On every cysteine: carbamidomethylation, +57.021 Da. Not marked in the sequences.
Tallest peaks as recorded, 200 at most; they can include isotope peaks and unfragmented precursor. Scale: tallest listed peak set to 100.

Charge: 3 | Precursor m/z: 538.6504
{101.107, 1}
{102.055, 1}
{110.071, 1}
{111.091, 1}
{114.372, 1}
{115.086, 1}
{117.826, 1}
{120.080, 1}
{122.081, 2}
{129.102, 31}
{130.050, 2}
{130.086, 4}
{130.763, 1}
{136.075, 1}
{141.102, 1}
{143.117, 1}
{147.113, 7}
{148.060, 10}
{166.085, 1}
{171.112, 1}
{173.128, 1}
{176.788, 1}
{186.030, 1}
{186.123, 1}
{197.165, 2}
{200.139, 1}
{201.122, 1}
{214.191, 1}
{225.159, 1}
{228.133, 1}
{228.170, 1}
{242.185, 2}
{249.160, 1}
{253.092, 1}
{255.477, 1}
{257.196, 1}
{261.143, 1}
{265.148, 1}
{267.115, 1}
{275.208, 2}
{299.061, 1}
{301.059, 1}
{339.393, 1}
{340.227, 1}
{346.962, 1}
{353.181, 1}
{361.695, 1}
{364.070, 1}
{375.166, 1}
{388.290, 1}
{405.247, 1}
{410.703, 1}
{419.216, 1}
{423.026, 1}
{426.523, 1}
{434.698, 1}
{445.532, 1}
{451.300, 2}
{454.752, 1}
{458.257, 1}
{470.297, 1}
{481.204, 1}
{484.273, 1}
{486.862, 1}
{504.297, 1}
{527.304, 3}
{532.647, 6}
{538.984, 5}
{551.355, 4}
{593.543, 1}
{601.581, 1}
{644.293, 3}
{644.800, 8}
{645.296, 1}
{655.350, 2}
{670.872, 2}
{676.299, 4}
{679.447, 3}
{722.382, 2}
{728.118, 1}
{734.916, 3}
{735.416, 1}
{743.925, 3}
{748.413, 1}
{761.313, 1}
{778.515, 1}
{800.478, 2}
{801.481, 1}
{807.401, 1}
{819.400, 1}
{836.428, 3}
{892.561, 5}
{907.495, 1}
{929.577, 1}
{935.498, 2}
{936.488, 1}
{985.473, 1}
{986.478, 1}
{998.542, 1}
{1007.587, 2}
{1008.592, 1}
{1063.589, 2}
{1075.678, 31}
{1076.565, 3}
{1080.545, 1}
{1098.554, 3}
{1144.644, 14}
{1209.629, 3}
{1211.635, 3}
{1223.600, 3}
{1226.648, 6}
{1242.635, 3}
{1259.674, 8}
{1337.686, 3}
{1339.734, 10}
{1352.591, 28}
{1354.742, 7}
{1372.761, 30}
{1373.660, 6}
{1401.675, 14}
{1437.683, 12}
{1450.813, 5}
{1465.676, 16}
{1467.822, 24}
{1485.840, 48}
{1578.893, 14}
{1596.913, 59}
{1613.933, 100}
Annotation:
y1+ +K 147.113
y2+ +K 275.208
y3+ +L 388.290
y4+ +Y 551.355
y5+ +K 679.447
y5++ 340.227
y6+ +V 778.515
y7+ +N 892.561
y8+ +D 1007.587
y8++ 504.297
y9+ +H 1144.644
y10+ +D 1259.674
y11+ +L 1372.761
y11+++ 458.257
y12+ +L 1485.840
b2+ +KL 242.185
b4+ +LD 470.297
b6+ +HD 722.382
b6++ 361.695
b7+ +N 836.428
b8+ +V 935.498
b9+ +K 1063.589
b10+ +Y 1226.648
b11+ +L 1339.734
b12+ +K 1467.822
y1-H2O+ 129.102
y1-NH3+ 130.086
y2-H2O+ 257.196
y11-H2O+ 1354.742
y12-NH3++ 734.916
b2-NH3+ 225.159
b6-NH3++ 353.181
b7-NH3+ 819.400
b10-NH3+ 1209.629
b12-NH3+ 1450.813
a1+ 101.107
a2+ 214.191
a8+ 907.495
prec-H2O+++ 532.647
prec+ 1613.933
int(KYL) 405.247
int(LDHD) 481.204
imm(H) 110.071
imm(Y) 136.075
y12-NH3++ isotope 735.416
y8+ isotope 1008.592
Call: KLLDHDNVKYLKK (prob. 0.99)
Chemical formula: C74H124N20O20
Protein: Ganglioside-induced differentiation-associated protein 1 (GDAP1, Q8TB36)
Location: 195-207
Taxon: Homo sapiens
Measured neutral mass: 1612.929 Da

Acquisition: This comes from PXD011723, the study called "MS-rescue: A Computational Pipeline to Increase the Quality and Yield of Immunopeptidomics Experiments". Taxonomy: Homo sapiens. Detergent lysis, W6/32 anti-HLA class I immunoprecipitation, acid elution, reversed-phase prefractionation pooled into two fractions (odd/even), nano-UPLC-MS/MS on Orbitrap Fusion Lumos, unspecific cleavage, label-free. Keep in mind that nobody digested this sample with a protease before measuring it. Acquisition instrument: Orbitrap Fusion Lumos.